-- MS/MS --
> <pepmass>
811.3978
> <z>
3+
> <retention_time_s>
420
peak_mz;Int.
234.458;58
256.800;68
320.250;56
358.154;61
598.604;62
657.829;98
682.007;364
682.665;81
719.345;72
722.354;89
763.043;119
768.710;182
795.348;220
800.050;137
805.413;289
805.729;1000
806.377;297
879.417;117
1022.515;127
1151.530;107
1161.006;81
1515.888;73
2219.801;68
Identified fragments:
- y6, 719.345
- y15++, 879.417
- b12++, 657.829
- b13++, 722.354
- b18++, 1022.515
- y20-NH3++, 1151.530
- precursor-NH3+++, 805.729
Assignment: ISGFNRPGERAEENRKSDQNQ
Match probability: 90%
Runners-up: none found
Modified residues: none | Theoretical neutral mass: 2431.1589 Da | Precursor error: +5.2 ppm | Backbone bonds with an ion: 5 of 20 | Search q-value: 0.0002 | Protein match: RsbT co-antagonist protein RsbRD, N-terminal domain (DEACI_0671, A0A8S0WED7) | Location: 157-177 | Taxon: Acididesulfobacillus acetoxydans | Observed mass: 2431.172 Da

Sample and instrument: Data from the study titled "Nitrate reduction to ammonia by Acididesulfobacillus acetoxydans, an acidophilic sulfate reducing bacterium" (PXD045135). Species: Acididesulfobacillus acetoxydans. The sample: strain: DSM 29876; material: cells; medium: anoxic basal medium with glycerol and yeast extract; time: mid-exponential phase; treatment: sulfate as electron acceptor (20 mM sulfate). The digesting enzyme was trypsin. For these measurements the instrument was Orbitrap Exploris 480 and fragmentation was done by HCD.